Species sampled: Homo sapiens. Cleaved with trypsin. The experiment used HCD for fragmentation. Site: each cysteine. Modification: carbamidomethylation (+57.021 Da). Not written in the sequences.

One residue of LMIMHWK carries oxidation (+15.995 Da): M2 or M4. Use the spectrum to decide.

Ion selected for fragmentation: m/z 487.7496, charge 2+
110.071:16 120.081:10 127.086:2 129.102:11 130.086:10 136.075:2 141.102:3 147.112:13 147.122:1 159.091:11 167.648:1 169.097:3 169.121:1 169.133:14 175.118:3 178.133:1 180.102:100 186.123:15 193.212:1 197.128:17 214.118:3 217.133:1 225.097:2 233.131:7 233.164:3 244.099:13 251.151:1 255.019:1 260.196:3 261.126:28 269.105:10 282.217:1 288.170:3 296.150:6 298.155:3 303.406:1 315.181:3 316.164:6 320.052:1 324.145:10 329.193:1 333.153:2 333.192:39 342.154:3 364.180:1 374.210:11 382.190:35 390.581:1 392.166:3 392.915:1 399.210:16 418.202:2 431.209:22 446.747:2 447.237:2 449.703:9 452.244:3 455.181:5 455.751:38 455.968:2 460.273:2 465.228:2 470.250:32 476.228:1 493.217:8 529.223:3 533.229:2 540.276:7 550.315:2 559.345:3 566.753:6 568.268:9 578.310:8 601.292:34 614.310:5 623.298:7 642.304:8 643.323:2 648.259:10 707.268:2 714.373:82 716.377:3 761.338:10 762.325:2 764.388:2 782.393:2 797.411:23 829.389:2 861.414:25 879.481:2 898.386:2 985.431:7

It is on M2, making the peptide LM(+15.99)IMHWK. Looking at b2 at 261.126, y4 at 601.292 and y5 at 714.373, the match is with M2, not with M4.

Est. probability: 0.99
Annotated peaks:
y5 714.37
y2 333.19
prec-CH4SO 2+ 455.75
IMH internal 382.19
y4 601.29
y3 470.25
b2 261.13
y6 861.41
y6-CH4SO 797.41
y6 2+ 431.21
b2-CH4SO 197.13
Imm-H 110.07
y6-CH4SO 2+ 399.21
y1 147.11
y1-H2O 129.10
b3 374.21
Imm-W 159.09
y1-NH3 130.09
IMHW internal 568.27
b5-CH4SO 578.31
b5 642.30
a2 233.13
y2-NH3 316.16
M(+15.99)IMH internal 529.22
M(+15.99)IM internal 392.17
y2-H2O 315.18
b6-CH4SO 764.39